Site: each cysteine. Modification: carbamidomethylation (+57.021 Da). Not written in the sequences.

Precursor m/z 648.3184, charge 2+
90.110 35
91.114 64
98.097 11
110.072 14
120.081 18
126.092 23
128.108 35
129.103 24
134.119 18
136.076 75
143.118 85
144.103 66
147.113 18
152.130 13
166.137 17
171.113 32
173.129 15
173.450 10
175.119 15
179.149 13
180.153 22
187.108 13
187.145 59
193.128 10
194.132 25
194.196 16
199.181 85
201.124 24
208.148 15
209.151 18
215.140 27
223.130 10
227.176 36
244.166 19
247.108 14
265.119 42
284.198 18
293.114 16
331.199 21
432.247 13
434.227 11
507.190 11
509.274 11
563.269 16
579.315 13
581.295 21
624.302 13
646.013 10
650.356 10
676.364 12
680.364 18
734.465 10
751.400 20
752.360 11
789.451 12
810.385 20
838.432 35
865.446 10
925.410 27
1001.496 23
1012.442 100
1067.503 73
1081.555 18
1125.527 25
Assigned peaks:
ion	m/z
y1 +K	147.113
y2 +P	244.166
y3 +S	331.199
y4 +T	432.247
y5 +F	579.315
y6 +A	650.356
y7 +C	810.385
y8 +D	925.410
y9 +S	1012.442
y10 +I	1125.527
y10^2	563.269
b2 +GI	171.113
b3 +I	284.198
y1-18	129.103
a2	143.118
Imm-F	120.081
ID: GIISDCAFTSPK
Match confidence: secure
Calculated monoisotopic mass: 1294.6227 Da; Mass error: -0.4 ppm; Explained intensity: 28%; Bond coverage: 10 of 11; Precursor neutral mass: 1294.622 Da

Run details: Experimental condition: organism: mouse cecal microbiota; treatment: 100% U-13C glucose labelling; medium: deoxygenated M9 medium with 0.3 g/L sodium thioglycolate; setting: anaerobic incubation. Digestion protease: trypsin. Recorded with HCD fragmentation (instrument: Orbitrap Fusion Lumos).